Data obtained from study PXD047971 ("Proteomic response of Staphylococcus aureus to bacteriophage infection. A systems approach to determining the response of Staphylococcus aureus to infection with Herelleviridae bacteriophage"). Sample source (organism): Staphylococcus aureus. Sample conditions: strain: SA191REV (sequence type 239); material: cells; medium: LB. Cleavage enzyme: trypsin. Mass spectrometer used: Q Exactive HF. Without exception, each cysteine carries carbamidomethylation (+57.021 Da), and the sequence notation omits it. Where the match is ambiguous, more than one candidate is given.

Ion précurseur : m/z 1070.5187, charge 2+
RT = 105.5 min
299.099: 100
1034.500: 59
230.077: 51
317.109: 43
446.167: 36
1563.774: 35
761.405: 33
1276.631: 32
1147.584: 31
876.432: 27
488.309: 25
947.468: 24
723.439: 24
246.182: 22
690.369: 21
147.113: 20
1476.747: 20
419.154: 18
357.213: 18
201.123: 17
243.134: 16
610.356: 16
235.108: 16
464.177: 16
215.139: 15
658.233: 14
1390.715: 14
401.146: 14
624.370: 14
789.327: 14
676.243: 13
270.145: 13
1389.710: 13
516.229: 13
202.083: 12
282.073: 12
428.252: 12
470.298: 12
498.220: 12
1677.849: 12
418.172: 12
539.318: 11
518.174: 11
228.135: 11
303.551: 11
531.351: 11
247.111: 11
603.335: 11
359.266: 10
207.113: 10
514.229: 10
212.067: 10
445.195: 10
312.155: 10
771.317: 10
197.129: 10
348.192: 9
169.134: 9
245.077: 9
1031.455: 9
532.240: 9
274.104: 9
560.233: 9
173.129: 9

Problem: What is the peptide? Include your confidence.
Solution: DNSFLSSLELSADASDEIVK
Estimated probability: 99%

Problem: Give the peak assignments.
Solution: 147.11 [y1], 173.13 [int(LS-CO)], 201.12 [int(LS)], 202.08 [a2], 207.11 [int(SF-CO)], 212.07 [b2-H2O], 215.14 [int(LE-CO)], 230.08 [b2], 235.11 [int(SF)], 243.13 [int(LE)], 245.08 [int(DE)], 246.18 [y2], 274.10 [int(SAD)], 299.10 [b3-H2O], 317.11 [b3], 348.19 [int(SFL)], 359.27 [y3], 445.20 [int(SDEI)], 446.17 [b4-H2O], 464.18 [b4], 470.30 [y4-H2O], 488.31 [y4], 560.23 [b5-NH3], 603.34 [y5], 690.37 [y6], 761.41 [y7], 876.43 [y8], 947.47 [y9], 1034.50 [y10], 1147.58 [y11], 1276.63 [y12], 1389.71 [y13], 1390.72 [y13 13C], 1476.75 [y14], 1563.77 [y15]

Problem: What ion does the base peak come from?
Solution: Identity of m/z 299.099: b3-H2O - the first 3 residues (DNS), charge 1+ after loss of water.